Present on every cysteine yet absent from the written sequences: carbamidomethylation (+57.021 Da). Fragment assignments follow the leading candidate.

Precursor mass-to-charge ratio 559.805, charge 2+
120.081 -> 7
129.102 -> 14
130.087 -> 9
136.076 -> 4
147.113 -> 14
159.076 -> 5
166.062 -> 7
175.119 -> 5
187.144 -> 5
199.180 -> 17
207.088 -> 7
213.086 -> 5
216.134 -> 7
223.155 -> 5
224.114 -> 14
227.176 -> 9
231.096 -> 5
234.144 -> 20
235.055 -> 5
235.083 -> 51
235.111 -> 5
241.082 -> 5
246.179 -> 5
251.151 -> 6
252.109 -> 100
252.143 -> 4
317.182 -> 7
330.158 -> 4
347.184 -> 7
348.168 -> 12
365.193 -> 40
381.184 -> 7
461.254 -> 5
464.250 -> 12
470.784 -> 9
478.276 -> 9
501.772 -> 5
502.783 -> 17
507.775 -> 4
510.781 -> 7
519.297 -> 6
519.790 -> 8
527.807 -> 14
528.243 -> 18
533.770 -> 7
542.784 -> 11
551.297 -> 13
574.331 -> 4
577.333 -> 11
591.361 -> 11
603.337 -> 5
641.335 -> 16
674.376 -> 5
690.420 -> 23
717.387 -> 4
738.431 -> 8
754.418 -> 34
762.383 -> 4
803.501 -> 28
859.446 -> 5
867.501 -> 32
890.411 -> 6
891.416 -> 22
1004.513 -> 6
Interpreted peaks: 147.113 [y1 +K]; 234.144 [y2 +S]; 381.184 [y3 +M(+15.99)]; 641.335 [y5 +IF]; 754.418 [y6 +L]; 867.501 [y7 +L]; 502.783 [y8++ +H]; 252.109 [b2 +NH]; 365.193 [b3 +L]; 478.276 [b4 +L]; 591.361 [b5 +I]; 738.431 [b6 +F]; 129.102 [y1-H2O]; 130.087 [y1-NH3]; 216.134 [y2-H2O]; 317.182 [y3-CH4SO]; 464.250 [y4-CH4SO]; 577.333 [y5-CH4SO]; 690.420 [y6-CH4SO]; 803.501 [y7-CH4SO]; 470.784 [y8-CH4SO++]; 235.083 [b2-NH3]; 347.184 [b3-H2O]; 348.168 [b3-NH3]; 461.254 [b4-NH3]; 574.331 [b5-NH3]; 224.114 [a2]; 527.807 [p-CH4SO++]; 551.297 [p-NH3++]; 199.180 [int LL-CO]; 223.155 [int HL-CO]; 227.176 [int LL]; 251.151 [int HL]; 120.081 [immonium F]
Proposed peptide: NHLLIFM(+15.99)SK
Probability correct: 99%
Molecular formula: C51H83N13O13S
Calculated monoisotopic mass: 1117.5954 Da
Intensity explained: 75%
Precursor neutral mass: 1117.595 Da
Residues whose order the peaks leave open: none

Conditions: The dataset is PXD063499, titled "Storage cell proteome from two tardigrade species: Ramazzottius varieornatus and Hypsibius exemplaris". The study covers Ramazzottius varieornatus and Hypsibius exemplaris. Conditions of this sample: material: storage cells; treatment: starved 48 h. Digestion protease: trypsin. Instrument = Orbitrap Exploris 480; fragmentation = HCD.